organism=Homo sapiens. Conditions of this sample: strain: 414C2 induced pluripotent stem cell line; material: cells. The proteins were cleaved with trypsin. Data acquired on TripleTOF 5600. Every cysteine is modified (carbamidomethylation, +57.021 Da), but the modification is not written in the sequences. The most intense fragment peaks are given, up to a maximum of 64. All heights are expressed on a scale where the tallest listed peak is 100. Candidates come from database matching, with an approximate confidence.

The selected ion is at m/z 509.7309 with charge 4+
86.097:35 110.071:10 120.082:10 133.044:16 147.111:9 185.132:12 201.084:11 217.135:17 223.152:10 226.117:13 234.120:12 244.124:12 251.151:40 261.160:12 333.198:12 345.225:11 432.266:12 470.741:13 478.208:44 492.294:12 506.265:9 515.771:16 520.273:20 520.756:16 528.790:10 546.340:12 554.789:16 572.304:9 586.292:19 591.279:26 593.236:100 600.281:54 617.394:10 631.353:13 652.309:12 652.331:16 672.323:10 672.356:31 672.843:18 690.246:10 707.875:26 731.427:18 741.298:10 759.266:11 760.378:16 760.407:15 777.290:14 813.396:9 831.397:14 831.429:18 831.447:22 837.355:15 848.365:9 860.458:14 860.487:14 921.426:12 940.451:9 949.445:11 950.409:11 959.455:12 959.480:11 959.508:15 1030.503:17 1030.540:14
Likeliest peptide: IHTGDRPYVCPFDGCNK
ID confidence: secure
Runners-up: none in contention
Modifications: only the fixed ones
Precursor error: -4.7 ppm
Backbone bonds with an ion: 8 of 16
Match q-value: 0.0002
Residues the ladder does not order: I1-H2, T3-Y8, P11-F12, G14-C15
Matched peaks:
mz,ion
147.111,y1 +K
261.160,y2 +N
478.208,y4 +GC
593.236,y5 +D
837.355,y7 +PF
251.151,b2 +IH
940.451,b8
470.741,b8 2+
520.273,b9 2+ +V
600.281,b10 2+ +C
244.124,y2-NH3
760.378,b7-NH3
591.279,b10-H2O 2+
223.152,a2
86.097,imm. L/I
110.071,imm. H
120.082,imm. F
133.044,imm. C(cam)